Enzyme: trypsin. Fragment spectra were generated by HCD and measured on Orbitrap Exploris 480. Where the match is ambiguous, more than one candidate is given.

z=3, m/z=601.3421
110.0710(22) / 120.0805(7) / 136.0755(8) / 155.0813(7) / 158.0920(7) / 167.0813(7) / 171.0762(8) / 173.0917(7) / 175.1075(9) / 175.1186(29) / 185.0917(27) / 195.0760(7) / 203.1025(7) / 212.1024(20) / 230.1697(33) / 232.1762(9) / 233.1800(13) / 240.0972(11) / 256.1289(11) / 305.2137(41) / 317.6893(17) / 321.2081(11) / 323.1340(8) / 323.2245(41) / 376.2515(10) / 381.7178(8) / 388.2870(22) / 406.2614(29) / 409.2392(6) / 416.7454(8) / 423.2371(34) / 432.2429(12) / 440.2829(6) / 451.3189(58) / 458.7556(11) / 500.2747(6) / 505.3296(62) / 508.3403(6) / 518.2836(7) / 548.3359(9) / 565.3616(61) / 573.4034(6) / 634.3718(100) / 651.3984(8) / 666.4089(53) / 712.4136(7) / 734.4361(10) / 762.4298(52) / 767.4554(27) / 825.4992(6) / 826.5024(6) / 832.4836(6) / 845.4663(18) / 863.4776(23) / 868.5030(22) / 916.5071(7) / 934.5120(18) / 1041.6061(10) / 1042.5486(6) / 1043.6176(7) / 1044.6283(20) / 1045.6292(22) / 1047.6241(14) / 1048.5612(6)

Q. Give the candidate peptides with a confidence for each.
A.
1. [TMTpro]-TVEQTATTTNK[TMTpro] | 99%

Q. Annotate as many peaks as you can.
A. 451.32 -> y1; 565.36 -> y2; 666.41 -> y3; 767.46 -> y4; 868.50 -> y5; 406.26 -> b1; 505.33 -> b2; 634.37 -> b3; 762.43 -> b4; 863.48 -> b5; 934.51 -> b6; 548.34 -> y2-17; 845.47 -> b5-18; 916.51 -> b6-18; 734.44 -> a4; 155.08 -> int(TA-18); 173.09 -> int(TA); 175.11 -> int(TT-28); 185.09 -> int(TT-18); 203.10 -> int(TT); 305.21 -> tag ion